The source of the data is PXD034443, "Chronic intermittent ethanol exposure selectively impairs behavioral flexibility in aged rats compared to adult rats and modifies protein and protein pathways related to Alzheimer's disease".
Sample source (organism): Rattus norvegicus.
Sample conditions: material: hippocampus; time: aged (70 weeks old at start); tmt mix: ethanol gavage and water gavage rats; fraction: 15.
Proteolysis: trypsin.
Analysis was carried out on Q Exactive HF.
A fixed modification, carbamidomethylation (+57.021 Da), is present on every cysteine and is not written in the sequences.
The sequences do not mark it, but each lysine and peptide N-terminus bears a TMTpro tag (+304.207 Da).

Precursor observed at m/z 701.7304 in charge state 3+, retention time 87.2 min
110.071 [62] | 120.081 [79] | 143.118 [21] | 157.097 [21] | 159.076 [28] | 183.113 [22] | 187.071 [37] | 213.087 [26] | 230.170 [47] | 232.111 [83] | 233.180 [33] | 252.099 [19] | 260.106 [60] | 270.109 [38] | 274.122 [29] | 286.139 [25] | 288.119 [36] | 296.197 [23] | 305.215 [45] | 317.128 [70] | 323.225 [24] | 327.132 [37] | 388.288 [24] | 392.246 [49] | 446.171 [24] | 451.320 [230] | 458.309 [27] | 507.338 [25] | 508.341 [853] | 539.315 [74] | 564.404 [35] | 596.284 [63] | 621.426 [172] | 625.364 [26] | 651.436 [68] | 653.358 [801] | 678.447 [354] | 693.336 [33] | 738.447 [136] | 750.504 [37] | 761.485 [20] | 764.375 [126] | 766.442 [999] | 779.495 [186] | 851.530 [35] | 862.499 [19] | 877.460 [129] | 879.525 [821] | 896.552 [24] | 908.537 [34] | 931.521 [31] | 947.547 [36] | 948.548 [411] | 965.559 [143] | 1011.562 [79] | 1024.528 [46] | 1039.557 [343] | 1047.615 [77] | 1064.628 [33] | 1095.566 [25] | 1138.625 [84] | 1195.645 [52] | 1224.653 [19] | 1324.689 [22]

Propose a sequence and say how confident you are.
  SFNILCVGETGIGK [0.99]

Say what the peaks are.
120.081	imm(F)
157.097	int. VG
159.076	int. TG
187.071	int. GE
232.111	int. CV-CO
260.106	int. CV
270.109	int. GET-H2O
274.122	int. LC
286.139	int. VGE
288.119	int. GET
305.215	tag ion
317.128	int. CVG
392.246	b(1)
446.171	int. CVGE
451.320	y(1)
508.341	y(2)
539.315	b(2)
621.426	y(3)
625.364	a(3)
653.358	b(3)
678.447	y(4)
738.447	a(4)
761.485	y(5)-H2O
766.442	b(4)
779.495	y(5)
851.530	a(5)
862.499	b(5)-NH3
879.525	b(5)
908.537	y(6)
947.547	y(7)-H2O
965.559	y(7)
1011.562	a(6)
1039.557	b(6)
1064.628	y(8)
1138.625	b(7)
1195.645	b(8)
1224.653	y(9)
1324.689	b(9)

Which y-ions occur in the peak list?
y1, y2, y3, y4, y5, y6, y7, y8 and y9.

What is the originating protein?
Septin-8 (Septin8, B0BNF1), residues 44 to 57; number of other genes with the same peptide: 1.

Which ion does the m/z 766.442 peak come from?
Assignment for m/z 766.442: b(4), i.e. the first 4 residues (SFNI), charge 1+.